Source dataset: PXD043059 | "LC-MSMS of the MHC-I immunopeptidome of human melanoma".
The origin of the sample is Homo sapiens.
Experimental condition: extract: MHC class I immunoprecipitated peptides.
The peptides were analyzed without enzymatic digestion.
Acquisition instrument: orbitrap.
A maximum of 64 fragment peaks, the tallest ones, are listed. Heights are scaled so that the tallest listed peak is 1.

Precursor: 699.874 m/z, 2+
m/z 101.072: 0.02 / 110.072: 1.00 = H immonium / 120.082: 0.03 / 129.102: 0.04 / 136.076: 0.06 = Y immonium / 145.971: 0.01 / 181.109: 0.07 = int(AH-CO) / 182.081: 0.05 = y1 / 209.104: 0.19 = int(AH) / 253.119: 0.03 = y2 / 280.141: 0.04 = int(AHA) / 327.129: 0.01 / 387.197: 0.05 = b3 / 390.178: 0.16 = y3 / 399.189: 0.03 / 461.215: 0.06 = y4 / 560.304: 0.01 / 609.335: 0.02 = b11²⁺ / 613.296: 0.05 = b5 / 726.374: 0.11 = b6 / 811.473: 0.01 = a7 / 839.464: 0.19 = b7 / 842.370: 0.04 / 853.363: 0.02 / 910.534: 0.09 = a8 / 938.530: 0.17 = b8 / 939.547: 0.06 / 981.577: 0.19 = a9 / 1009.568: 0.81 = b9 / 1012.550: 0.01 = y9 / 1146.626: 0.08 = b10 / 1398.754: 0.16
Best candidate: RTEPELLVAHAY
Est. probability: 99%
Next best: none found
Molecular formula: C63H99N17O19
Monoisotopic mass: 1397.7303 Da
Intensity explained: 89%
Bond coverage: 8 of 11
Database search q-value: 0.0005
Species: Homo sapiens
Observed mass: 1397.733 Da
Residues whose order the peaks leave open: R1-E3, P4-E5